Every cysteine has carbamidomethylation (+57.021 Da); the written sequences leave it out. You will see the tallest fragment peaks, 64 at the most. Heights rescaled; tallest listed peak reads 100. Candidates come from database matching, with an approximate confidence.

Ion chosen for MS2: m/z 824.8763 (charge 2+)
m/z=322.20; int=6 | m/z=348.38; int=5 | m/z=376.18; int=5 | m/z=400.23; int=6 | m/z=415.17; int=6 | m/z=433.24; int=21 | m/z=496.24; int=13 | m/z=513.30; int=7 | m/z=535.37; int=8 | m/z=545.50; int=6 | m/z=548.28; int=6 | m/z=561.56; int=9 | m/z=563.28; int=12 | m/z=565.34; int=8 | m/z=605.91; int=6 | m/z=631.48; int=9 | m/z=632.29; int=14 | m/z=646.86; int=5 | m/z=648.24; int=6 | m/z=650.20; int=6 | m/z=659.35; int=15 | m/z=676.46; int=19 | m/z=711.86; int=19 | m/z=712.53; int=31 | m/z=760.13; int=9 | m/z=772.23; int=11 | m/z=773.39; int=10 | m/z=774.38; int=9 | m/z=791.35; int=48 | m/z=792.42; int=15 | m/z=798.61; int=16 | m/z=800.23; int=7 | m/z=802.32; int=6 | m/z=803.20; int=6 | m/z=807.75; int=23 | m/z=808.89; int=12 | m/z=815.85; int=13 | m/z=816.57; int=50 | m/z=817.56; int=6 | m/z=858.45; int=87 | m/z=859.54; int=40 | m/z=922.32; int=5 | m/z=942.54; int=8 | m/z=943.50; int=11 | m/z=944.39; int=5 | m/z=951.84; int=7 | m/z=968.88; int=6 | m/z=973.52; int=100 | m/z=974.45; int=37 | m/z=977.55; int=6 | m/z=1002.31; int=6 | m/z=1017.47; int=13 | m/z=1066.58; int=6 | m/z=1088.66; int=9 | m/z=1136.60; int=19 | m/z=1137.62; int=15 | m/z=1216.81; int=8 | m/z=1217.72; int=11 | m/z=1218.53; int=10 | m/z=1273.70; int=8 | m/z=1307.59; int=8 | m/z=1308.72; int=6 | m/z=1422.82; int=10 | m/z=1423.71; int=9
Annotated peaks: 973.52 y9; 858.45 y8; 791.35 b7; 859.54 y8 13C; 974.45 y9 13C; 433.24 y4; 1136.60 y10; 711.86 y13^2; 676.46 b6; 1137.62 y10 13C; 792.42 b7 13C; 659.35 b6-NH3; 632.29 y6; 496.24 b5-NH3; 815.85 parent-H2O^2; 1017.47 b9; 1088.66 b10; 1273.70 b12; 1307.59 y12; 513.30 b5; 1308.72 y12 13C; 648.24 a6; 415.17 y4-H2O; 376.18 y3
Putative peptide: ILDGNYDPEAQGNDK (prob. 99%)
Mods: none
Chemical formula: C69H105N19O28
Calculated mass: 1647.7376 Da
Share of listed intensity explained: 58%
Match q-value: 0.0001
Observed mass: 1647.738 Da
Order not shown by the fragments: G4-N5, P8-E9, N13-K15

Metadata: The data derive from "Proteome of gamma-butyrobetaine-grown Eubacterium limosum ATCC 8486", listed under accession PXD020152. Source species: Eubacterium limosum. Sample details: strain: ATCC 8486; genome: CP019962.1; material: cells; treatment: gamma-butyrobetaine as growth substrate; dose: 50 mM; medium: defined anaerobic low salt medium. Peptides were produced with trypsin as the protease. Spectrometer: Orbitrap Fusion. Fragment tolerance: 0.5 m/z.